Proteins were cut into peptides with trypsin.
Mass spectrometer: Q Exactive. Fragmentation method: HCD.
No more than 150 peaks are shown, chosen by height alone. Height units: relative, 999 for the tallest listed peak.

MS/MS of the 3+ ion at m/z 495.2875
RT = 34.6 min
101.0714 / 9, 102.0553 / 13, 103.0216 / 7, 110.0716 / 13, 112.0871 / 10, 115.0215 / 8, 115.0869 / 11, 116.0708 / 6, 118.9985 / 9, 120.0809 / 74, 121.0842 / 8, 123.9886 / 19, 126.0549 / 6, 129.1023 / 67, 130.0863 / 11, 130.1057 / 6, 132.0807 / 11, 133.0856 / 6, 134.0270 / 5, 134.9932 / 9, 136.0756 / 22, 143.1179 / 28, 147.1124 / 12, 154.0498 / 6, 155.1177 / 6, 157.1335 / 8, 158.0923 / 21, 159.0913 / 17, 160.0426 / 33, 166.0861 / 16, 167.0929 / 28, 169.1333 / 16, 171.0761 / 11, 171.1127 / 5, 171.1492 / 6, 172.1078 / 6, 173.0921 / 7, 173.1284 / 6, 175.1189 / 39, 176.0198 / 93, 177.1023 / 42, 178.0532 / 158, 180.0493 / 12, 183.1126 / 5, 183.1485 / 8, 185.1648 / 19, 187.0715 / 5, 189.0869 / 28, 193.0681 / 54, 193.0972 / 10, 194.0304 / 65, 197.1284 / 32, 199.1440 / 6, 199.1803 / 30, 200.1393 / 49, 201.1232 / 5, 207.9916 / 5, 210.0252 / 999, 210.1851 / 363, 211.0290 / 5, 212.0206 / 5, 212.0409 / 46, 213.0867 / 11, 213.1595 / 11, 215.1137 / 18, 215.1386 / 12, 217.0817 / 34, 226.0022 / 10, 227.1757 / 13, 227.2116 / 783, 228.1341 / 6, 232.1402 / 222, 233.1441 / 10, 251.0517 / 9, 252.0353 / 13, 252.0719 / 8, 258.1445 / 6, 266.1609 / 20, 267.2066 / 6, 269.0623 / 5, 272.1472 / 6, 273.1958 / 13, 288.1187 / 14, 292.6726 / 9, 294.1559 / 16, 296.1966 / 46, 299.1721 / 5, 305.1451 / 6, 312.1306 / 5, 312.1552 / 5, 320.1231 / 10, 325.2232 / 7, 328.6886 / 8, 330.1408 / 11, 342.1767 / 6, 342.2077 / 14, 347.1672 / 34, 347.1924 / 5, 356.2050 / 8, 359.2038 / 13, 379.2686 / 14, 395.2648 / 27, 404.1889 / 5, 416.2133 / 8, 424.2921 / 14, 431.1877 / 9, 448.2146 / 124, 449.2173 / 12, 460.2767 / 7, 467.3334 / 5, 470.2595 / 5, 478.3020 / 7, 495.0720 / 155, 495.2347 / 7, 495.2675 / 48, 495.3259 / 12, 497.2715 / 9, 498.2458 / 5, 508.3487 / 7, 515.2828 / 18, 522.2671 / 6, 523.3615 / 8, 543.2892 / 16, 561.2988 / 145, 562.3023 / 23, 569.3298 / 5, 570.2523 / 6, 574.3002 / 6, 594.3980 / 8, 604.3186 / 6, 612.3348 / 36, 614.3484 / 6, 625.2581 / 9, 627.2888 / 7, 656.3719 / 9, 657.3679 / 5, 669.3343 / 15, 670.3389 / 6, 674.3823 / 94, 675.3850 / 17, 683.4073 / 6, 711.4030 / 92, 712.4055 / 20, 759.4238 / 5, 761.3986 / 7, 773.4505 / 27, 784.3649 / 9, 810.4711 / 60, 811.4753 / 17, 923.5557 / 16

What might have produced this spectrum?
SEAKPVVVLLTDGR
Match confidence: 0.99

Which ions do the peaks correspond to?
y(1)+ 175.1189, y(2)+ 232.1402, y(3)+ 347.1672, y(4)+ 448.2146, y(5)+ 561.2988, y(6)+ 674.3823, y(7)+ 773.4505, b(2)+ 217.0817, b(3)+ 288.1187, b(4)+ 416.2133, b(6)+ 612.3348, b(7)+ 711.4030, b(7)++ 356.2050, b(8)+ 810.4711, b(9)+ 923.5557, y(1)-NH3+ 158.0923, y(2)-NH3+ 215.1137, y(3)-NH3+ 330.1408, y(4)-NH3+ 431.1877, y(5)-H2O+ 543.2892, y(5)-H2O++ 272.1472, y(6)-H2O+ 656.3719, y(6)-H2O++ 328.6886, a(2)+ 189.0869, a(7)+ 683.4073, internal PVV 296.1966, internal KPV 325.2232, internal PVVV 395.2648, internal KPVV 424.2921, internal PVVVL 508.3487, imm(E) 102.0553, imm(R-NH3) 112.0871, y(2)+ isotope 233.1441, y(4)+ isotope 449.2173, y(5)+ isotope 562.3023, y(6)+ isotope 675.3850, b(7)+ isotope 712.4055, b(8)+ isotope 811.4753

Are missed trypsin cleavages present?
Missed cleavages: none.

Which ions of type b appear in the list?
b2, b3, b4, b6, b7, b8 and b9.

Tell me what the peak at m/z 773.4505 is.
You are looking at y(7)+ at m/z 773.4505, which corresponds to the last 7 residues (VLLTDGR), charge 1+.